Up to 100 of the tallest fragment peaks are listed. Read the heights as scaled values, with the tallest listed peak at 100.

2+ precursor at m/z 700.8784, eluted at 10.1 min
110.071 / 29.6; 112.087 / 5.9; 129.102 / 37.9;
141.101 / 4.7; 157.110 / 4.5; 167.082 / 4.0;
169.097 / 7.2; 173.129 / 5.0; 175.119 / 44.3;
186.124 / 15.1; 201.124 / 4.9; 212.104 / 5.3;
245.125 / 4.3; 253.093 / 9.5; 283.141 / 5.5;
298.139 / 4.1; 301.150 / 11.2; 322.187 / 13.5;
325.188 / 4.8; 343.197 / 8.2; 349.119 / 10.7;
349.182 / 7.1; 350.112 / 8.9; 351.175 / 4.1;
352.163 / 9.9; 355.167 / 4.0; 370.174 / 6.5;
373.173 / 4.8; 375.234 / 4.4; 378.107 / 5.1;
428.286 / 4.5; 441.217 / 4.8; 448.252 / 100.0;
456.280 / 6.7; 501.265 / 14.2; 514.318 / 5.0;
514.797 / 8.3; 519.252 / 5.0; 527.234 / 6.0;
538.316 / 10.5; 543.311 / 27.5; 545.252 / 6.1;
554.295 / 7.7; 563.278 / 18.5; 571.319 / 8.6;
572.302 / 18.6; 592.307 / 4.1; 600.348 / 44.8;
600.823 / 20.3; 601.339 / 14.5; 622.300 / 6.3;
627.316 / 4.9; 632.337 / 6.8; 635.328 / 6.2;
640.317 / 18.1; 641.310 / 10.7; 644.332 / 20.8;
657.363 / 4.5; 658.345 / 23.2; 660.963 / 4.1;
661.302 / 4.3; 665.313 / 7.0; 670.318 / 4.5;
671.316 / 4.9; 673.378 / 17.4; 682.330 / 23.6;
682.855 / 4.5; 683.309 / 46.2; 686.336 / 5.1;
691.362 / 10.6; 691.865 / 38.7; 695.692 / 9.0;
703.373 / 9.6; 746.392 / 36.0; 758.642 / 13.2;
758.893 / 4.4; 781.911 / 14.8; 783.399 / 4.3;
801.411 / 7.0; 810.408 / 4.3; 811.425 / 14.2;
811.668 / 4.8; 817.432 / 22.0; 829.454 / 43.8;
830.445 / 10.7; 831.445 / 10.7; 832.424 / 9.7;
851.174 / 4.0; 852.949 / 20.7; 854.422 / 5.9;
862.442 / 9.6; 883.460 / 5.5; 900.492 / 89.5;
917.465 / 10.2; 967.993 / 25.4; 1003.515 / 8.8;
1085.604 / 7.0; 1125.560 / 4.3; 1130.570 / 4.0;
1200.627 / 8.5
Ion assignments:
175.119 → y(1)
375.234 → y(3)
600.348 → y(5)
829.454 → y(7)
900.492 → y(8)
514.797 → y(9)++
1085.604 → y(10)
543.311 → y(10)++
1200.627 → y(11)
600.823 → y(11)++
644.332 → y(12)++
201.124 → b(2)
373.173 → b(4)
501.265 → b(5)
572.302 → b(6)
801.411 → b(8)
157.110 → y(1)-H2O
883.460 → y(8)-NH3
592.307 → y(11)-NH3++
635.328 → y(12)-H2O++
298.139 → b(3)-H2O
355.167 → b(4)-H2O
554.295 → b(6)-H2O
783.399 → b(8)-H2O
441.217 → b(9)-NH3++
173.129 → a(2)
691.865 → precursor-H2O++
301.150 → int DGK
112.087 → imm(R-NH3)
Proposed sequence: LSDGKAQTPQSIR [99%]
Modifications: none | Elemental formula: C58H101N19O21 | Calculated mass: 1399.7419 Da | Precursor error: +0.2 ppm | Explained intensity: 36% | Cleavages seen: 9 of 12 | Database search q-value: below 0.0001 | Species: Akkermansia muciniphila | Stretches of unproven order: Q7-T8, P9-Q10, S11-I12

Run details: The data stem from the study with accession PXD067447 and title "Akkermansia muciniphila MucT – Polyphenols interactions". The analysed material came from Akkermansia muciniphila ATCC BAA-835. Conditions of this sample: strain: MucT (ATCC BAA-835); material: cells; medium: basal medium; treatment: vehicle control; time: 12 h. Proteolytic enzyme: trypsin. Instrument and fragmentation method: Orbitrap Exploris 480, HCD.